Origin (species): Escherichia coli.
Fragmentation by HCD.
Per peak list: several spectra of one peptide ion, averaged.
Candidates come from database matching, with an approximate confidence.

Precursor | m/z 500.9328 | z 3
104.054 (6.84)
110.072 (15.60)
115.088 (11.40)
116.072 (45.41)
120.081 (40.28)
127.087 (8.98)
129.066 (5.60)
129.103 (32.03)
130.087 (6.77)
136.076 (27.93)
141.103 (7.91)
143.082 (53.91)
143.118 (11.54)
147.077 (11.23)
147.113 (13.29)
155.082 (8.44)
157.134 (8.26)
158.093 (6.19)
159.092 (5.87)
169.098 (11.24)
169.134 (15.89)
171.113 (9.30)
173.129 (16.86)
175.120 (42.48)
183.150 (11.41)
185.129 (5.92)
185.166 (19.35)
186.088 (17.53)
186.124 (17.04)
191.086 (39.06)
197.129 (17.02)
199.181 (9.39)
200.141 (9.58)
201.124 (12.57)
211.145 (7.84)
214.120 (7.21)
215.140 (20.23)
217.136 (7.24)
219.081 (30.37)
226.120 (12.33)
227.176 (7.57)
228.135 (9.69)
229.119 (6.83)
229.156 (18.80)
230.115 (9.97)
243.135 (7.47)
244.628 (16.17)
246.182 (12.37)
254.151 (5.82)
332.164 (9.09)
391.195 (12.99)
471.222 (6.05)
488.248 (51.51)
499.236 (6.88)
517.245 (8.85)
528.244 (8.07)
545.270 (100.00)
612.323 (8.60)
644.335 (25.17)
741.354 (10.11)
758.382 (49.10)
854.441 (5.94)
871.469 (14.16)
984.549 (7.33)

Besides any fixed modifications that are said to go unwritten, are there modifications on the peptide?
No modifications to list.

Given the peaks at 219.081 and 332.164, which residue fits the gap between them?
It works out to 113.083, which fits leucine or isoleucine (L/I) (residue mass 113.084).

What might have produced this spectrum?
SMIGQLLNVGPSER, probability 0.99

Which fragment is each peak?
104.05  immonium M
127.09  int GP-CO
143.12  int IG-CO
155.08  int GP
158.09  y1-NH3
171.11  int IG
175.12  y1
186.09  int GQ
186.12  int NV-CO
191.09  a2
199.18  int LL-CO
200.14  int LN-CO
214.12  int NV
219.08  b2
227.18  int LL
228.14  int LN
244.63  y4^2
254.15  int VGP
332.16  b3
391.20  y3
471.22  y4-NH3
488.25  y4
499.24  b5-H2O
517.25  b5
528.24  y5-NH3
545.27  y5
612.32  b6-H2O
644.34  y6
741.35  y7-NH3
758.38  y7
854.44  y8-NH3
871.47  y8
984.55  y9

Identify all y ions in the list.
y1, y3, y4, y5, y6, y7, y8 and y9.

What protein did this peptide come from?
Dihydropteroate synthase (folP, P0AC13), residues 222 to 235.